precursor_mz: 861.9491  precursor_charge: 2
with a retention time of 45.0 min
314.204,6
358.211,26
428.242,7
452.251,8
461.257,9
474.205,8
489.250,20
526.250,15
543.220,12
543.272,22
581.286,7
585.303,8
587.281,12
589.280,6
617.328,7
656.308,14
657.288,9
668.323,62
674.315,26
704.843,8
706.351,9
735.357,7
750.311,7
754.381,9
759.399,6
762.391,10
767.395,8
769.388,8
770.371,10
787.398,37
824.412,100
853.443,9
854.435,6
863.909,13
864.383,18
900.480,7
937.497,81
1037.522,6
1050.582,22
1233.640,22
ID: ALINNM(ox)ILGVSEGFTK (90%)
Elemental formula: C76H127N19O24S; Calculated mass: 1721.9022 Da; Error: -10.8 ppm; From protein: Large ribosomal subunit protein uL6 (rplF, A0A444VWE7); Stretches of unproven order: A1-M6, G13-K16
Ion assignments:
314.204,6 n/a
358.211,26 n/a
428.242,7 n/a
452.251,8 y4
461.257,9 n/a
474.205,8 n/a
489.250,20 n/a
526.250,15 n/a
543.220,12 n/a
543.272,22 n/a
581.286,7 y5
585.303,8 n/a
587.281,12 n/a
589.280,6 n/a
617.328,7 n/a
656.308,14 b6-NH3
657.288,9 n/a
668.323,62 y6
674.315,26 n/a
704.843,8 y13-NH3 2+
706.351,9 n/a
735.357,7 n/a
750.311,7 n/a
754.381,9 n/a
759.399,6 n/a
762.391,10 n/a
767.395,8 y7
769.388,8 b7-NH3
770.371,10 n/a
787.398,37 n/a
824.412,100 y8
853.443,9 precursor-NH3 2+
854.435,6 n/a
863.909,13 n/a
864.383,18 n/a
900.480,7 n/a
937.497,81 y9
1037.522,6 n/a
1050.582,22 y10
1233.640,22 n/a

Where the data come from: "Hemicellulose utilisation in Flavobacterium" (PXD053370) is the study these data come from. Sample origin: Flavobacterium sp. F52. Peptides were generated by digestion with trypsin. Spectra from Orbitrap Fusion.